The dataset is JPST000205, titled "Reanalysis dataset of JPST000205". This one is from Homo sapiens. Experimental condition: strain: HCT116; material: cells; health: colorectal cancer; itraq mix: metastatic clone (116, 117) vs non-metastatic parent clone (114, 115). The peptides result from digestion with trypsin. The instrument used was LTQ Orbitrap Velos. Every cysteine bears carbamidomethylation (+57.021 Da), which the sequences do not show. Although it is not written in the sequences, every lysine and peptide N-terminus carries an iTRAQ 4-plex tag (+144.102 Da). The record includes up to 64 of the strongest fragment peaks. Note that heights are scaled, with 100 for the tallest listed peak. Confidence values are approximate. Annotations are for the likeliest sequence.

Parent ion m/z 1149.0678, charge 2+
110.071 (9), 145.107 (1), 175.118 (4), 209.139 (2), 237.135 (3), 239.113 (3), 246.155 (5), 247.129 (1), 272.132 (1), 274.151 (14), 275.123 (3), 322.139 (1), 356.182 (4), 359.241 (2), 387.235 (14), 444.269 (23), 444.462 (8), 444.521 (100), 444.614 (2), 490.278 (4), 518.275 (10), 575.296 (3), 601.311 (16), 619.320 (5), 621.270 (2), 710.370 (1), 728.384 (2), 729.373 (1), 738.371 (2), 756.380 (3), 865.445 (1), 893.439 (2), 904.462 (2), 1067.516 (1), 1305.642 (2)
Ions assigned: 175.118: y1 +R, 621.270: y6, 904.462: y9 +GLI, 1067.516: y10 +Y, 1305.642: y12 +HT, 274.151: b1 +E, 387.235: b2 +L, 518.275: b3 +M, 619.320: b4 +T, 756.380: b5 +H, 893.439: b6 +H, 272.132: y2-NH3, 601.311: b4-H2O, 738.371: b5-H2O, 246.155: a1, 359.241: a2, 490.278: a3, 728.384: a5, 865.445: a6, 322.139: int TYG, 110.071: H immonium, 145.107: intact tag
Best hit: ELMTHHVHTYGLIMGGSNR (0.99)
PTMs: only the fixed ones
Chemical formula: C96[13C]3H157N30[15N]O28S2
Monoisotopic mass: 2296.1327 Da
Precursor mass error: -5.1 ppm
Matched intensity: 40%
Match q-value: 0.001
Protein match: ATP-dependent RNA helicase DDX18 (DDX18, Q9NVP1)
Organism: Homo sapiens
Residues whose order the peaks leave open: H8-T9, G11-I13, M14-N18